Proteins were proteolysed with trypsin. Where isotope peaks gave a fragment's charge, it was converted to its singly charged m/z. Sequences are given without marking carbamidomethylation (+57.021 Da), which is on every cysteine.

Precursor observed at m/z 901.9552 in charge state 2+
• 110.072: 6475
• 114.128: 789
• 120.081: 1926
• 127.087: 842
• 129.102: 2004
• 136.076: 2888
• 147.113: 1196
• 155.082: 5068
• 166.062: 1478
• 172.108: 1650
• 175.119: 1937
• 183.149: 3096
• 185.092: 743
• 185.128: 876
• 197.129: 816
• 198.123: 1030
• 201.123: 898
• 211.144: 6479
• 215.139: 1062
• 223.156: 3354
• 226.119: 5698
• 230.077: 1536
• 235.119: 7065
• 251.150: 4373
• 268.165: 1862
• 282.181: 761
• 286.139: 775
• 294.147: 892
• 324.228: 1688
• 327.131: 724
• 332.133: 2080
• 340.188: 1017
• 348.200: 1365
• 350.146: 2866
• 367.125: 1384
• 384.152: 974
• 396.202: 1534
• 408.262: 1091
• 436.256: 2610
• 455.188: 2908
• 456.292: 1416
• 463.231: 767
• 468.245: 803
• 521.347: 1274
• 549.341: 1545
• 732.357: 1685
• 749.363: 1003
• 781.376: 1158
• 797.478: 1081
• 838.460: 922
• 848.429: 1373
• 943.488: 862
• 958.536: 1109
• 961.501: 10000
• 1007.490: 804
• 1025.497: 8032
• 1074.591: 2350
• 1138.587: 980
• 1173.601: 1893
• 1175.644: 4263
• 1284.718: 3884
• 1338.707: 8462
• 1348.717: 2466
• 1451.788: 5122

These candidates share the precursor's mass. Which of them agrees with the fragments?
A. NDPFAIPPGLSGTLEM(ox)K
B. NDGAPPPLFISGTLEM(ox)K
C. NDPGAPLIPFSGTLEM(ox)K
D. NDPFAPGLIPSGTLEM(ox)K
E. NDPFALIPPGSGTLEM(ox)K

C fits best.

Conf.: 0.99
Peak annotations:
* 120.081 = imm. F
* 129.102 = y1-H2O+
* 147.113 = y1+
* 230.077 = b2+
* 294.147 = y2+
* 327.131 = b3+
* 367.125 = b4-NH3+
* 384.152 = b4+
* 455.188 = b5+
* 781.376 = y7+
* 961.501 = y9-CH4SO+
* 1007.490 = y9-H2O+
* 1025.497 = y9+
* 1138.587 = y10+
* 1284.718 = y12-CH4SO+
* 1348.717 = y12+